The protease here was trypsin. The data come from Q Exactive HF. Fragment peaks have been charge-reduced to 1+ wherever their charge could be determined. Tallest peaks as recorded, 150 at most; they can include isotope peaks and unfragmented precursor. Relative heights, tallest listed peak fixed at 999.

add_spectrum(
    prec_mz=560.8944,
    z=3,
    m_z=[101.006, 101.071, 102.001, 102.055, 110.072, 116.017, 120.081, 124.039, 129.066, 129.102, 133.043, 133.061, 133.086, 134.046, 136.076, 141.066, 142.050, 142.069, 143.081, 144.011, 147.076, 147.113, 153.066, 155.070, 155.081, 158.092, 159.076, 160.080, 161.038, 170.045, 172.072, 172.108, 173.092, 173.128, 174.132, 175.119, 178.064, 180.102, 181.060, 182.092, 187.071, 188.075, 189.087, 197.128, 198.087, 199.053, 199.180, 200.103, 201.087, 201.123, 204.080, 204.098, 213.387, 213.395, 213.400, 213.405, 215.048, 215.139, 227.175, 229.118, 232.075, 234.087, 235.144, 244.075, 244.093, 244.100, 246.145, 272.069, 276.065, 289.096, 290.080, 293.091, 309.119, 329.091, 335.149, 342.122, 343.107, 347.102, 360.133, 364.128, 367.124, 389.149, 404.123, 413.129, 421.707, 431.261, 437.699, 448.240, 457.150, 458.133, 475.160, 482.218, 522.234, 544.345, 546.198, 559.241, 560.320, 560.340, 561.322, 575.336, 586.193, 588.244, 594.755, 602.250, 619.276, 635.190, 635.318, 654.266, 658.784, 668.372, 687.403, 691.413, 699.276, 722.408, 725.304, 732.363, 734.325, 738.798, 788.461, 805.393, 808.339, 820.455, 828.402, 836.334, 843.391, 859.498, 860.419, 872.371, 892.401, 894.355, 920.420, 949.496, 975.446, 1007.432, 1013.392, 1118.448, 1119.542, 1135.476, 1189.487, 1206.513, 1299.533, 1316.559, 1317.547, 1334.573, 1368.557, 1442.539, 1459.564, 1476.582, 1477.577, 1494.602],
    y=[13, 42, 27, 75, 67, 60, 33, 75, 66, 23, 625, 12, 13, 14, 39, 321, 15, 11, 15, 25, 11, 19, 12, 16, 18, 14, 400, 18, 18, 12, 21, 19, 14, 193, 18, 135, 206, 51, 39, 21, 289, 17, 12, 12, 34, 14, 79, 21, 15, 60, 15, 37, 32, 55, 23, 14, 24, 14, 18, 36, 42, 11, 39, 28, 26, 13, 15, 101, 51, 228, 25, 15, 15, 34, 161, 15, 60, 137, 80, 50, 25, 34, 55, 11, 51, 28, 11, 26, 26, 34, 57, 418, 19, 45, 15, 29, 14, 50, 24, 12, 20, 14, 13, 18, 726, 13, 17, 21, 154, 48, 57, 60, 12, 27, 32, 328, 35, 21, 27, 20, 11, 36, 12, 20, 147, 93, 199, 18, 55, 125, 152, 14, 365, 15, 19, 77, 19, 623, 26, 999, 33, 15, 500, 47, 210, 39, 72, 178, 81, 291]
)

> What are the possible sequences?
1. GEC[+57.0215]QAC[+57.0215]DQLHFC[+57.0215]R, probability 99%

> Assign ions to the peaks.
- 175.12: y1+
- 335.15: y2+
- 482.22: y3+
- 619.28: y4+
- 732.36: y5+
- 860.42: y6+
- 975.45: y7+
- 1135.48: y8+
- 1206.51: y9+
- 1334.57: y10+
- 1494.60: y11+
- 187.07: b2+
- 347.10: b3+
- 475.16: b4+
- 546.20: b5+
- 158.09: y1-NH3+
- 602.25: y4-NH3+
- 843.39: y6-NH3+
- 1118.45: y8-NH3+
- 559.24: y8-H2O++
- 1189.49: y9-NH3+
- 594.76: y9-H2O++
- 1316.56: y10-H2O+
- 1317.55: y10-NH3+
- 658.78: y10-H2O++
- 1476.58: y11-H2O+
- 738.80: y11-H2O++
- 329.09: b3-H2O+
- 457.15: b4-H2O+
- 458.13: b4-NH3+
- 159.08: a2+
- 172.11: int. QA-CO
- 200.10: int. QA
- 204.08: int. AC[+57.0215]-CO
- 232.08: int. AC[+57.0215]
- 244.09: int. DQ
- 272.07: int. EC[+57.0215]-H2O
- 276.07: int. C[+57.0215]D
- 289.10: int. C[+57.0215]Q
- 290.08: int. EC[+57.0215]
- 360.13: int. C[+57.0215]QA
- 404.12: int. C[+57.0215]DQ
- 101.07: Q immonium
- 102.06: E immonium
- 110.07: H immonium
- 120.08: F immonium
- 133.04: C(cam) immonium
- 134.05: C(cam) immonium M+1
- 160.08: a2+ M+1
- 188.08: b2+ M+1
- 1477.58: y11-H2O+ M+1

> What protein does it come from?
Zinc finger CCCH-type antiviral protein 1-like (ZC3HAV1L, Q96H79), residues 97 to 109.

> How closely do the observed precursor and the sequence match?
The calculated m/z is 560.8940, so the error is +0.6 ppm.

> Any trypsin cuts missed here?
No site was missed.

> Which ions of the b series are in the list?
b2, b3, b4 and b5.